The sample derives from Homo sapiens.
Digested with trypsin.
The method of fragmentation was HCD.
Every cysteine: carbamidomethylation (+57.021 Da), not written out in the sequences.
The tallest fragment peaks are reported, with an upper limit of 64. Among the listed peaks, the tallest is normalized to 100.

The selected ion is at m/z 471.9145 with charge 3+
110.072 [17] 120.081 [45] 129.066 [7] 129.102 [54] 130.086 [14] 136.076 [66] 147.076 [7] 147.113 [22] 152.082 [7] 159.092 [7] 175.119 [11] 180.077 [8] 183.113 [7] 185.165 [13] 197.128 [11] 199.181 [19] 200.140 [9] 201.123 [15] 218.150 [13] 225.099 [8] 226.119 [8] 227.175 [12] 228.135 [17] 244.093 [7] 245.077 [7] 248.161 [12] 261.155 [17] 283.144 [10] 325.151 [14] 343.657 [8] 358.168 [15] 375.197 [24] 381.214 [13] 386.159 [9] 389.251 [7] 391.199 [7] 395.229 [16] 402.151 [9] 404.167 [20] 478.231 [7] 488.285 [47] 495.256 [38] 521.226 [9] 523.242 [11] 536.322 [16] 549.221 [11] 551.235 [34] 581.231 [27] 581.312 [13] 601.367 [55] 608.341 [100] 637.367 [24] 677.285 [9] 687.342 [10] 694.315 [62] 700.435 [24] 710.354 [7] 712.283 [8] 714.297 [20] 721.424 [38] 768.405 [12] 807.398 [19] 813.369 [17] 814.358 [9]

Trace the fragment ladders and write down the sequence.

The precursor at m/z 471.9145 with charge 3+ has a neutral mass of 1412.722 Da.

y ladder from the C-terminus, baseline water + proton = 19.018:
y1 147.113: +128.095 = K
y2 261.155: +114.042 = N
y3 375.197: +114.042 = N
y4 488.285: +113.088 = L/I
y5 601.367: +113.082 = L/I
y6 700.435: +99.068 = V
Gap from the last y ion to MH+: 713.29 = unidentified residues

b-ion series, N-terminus onward, starting at 1.007 (a proton):
b1 180.077: +179.070 = H with the terminal +42.01
b3 404.167: +224.090 = a gap, perhaps H + S
b4 551.235: +147.068 = F
b5 714.297: +163.062 = Y
b6 813.369: +99.072 = V

Reading, N- to C-terminus: (ac)-H(224.090 Da)FYVLLNNK (unresolved stretches are given as masses). Mass does not tell L from I, so L stands for either.

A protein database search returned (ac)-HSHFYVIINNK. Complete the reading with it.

SH weighs 224.091, for the gap of 224.090.
Its calculated mass is 1412.720 Da, and the precursor gives 1412.722.

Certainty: 99%
Fragment matches:
147.113	y1
261.155	y2
375.197	y3
488.285	y4
601.367	y5
700.435	y6
180.077	b1
404.167	b3
551.235	b4
714.297	b5
813.369	b6
129.102	y1-H2O
130.086	y1-NH3
358.168	y3-NH3
386.159	b3-H2O
152.082	a1
523.242	a4
110.072	imm H
120.081	imm F
136.076	imm Y